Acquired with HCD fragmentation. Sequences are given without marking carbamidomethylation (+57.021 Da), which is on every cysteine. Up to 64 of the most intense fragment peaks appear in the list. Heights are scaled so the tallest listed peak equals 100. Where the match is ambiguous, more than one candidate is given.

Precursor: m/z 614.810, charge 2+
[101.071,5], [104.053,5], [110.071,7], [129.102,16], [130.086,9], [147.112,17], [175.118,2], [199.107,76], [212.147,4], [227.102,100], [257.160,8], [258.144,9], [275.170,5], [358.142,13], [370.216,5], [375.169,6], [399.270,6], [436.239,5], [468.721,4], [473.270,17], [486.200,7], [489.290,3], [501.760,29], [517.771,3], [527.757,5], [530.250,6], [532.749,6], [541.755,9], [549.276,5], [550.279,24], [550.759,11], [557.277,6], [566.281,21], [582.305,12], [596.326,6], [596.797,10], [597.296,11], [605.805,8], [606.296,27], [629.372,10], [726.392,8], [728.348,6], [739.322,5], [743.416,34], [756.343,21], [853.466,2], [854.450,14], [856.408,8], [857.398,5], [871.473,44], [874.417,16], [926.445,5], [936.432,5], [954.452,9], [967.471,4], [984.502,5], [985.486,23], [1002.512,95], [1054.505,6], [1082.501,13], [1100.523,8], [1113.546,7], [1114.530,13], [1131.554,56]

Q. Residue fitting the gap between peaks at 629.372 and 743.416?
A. Measured gap 114.044 versus residue mass 114.043: a match to asparagine (N).

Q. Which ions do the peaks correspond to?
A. 101.071: imm(Q), 104.053: imm(M), 129.102: y1-H2O, 130.086: y1-NH3, 147.112: y1, 199.107: a2, 227.102: b2, 257.160: y2-H2O, 258.144: y2-NH3, 275.170: y2, 358.142: b3, 436.239: y7^2, 468.721: b8-H2O^2, 473.270: y4, 486.200: b4, 501.760: y8^2, 530.250: internal MQNR, 532.749: b9-H2O^2, 541.755: b9^2, 557.277: y9-H2O^2, 566.281: y9^2, 605.805: parent-H2O^2, 606.296: parent-NH3^2, 629.372: y5, 726.392: y6-NH3, 728.348: a6, 739.322: b6-NH3, 743.416: y6, 756.343: b6, 853.466: y7-H2O, 854.450: y7-NH3, 871.473: y7, 926.445: a8, 936.432: b8-H2O, 954.452: b8, 984.502: y8-H2O, 985.486: y8-NH3, 1002.512: y8, 1054.505: a9, 1082.501: b9, 1113.546: y9-H2O, 1114.530: y9-NH3, 1131.554: y9

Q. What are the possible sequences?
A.
#1 PEMQNRPTQK, 0.99

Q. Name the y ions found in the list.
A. y1, y2, y4, y5, y6, y7, y8 and y9.

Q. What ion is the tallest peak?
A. Identity of m/z 227.102: b2 - the first 2 residues (PE), charge 1+.

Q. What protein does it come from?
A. ATP-binding cassette sub-family F member 1 (ABCF1, Q8NE71), residues 442 to 451.

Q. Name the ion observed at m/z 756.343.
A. The peak at m/z 756.343 is assigned to b6, which represents the first 6 residues (PEMQNR), charge 1+.